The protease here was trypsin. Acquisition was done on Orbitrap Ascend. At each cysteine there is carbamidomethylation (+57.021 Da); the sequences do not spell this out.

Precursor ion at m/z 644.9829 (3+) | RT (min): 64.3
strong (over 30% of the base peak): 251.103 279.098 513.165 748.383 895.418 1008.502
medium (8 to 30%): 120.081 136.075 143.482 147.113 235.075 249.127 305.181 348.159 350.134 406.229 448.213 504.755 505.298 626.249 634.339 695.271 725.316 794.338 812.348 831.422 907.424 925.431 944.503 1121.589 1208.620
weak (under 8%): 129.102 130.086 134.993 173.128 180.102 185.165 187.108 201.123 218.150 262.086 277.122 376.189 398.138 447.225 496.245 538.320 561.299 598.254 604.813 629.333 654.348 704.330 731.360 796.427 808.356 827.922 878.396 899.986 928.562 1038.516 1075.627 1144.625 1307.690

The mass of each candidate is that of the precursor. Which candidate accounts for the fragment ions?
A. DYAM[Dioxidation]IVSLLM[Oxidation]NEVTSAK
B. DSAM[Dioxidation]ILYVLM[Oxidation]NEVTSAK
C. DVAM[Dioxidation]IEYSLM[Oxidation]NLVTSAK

DYAM[Dioxidation]IVSLLM[Oxidation]NEVTSAK, option A. b and y ion matches: 26 for A, 13 for B and 5 for C.

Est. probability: 90%
Annotation:
ion	m/z
y1-H2O	129.10
y1-NH3	130.09
imm(Y)	136.08
y1	147.11
int VS	187.11
y2-NH3	201.12
y2	218.15
int AM[Dioxidation]	235.08
int M[Dioxidation]I-CO	249.13
a2	251.10
int M[Oxidation]N	262.09
int M[Dioxidation]I	277.12
b2	279.10
y3	305.18
int AM[Dioxidation]I	348.16
b3	350.13
int M[Dioxidation]IV	376.19
int YAM[Dioxidation]	398.14
y4	406.23
int AM[Dioxidation]IV	447.23
y8^2	448.21
y9-NH3^2	496.25
y9^2	504.76
y5	505.30
b4	513.17
y10^2	561.30
a5	598.25
y11^2	604.81
b5	626.25
y6	634.34
y12^2	654.35
b6	725.32
y7-NH3	731.36
y7	748.38
b7-H2O	794.34
b7	812.35
y15^2	827.92
y8-CH4SO	831.42
y8-NH3	878.40
y8	895.42
b8-H2O	907.42
b8	925.43
y9-CH4SO	944.50
y9	1008.50
b9	1038.52
y10	1121.59
y11-CH4SO	1144.63
y11	1208.62
y12	1307.69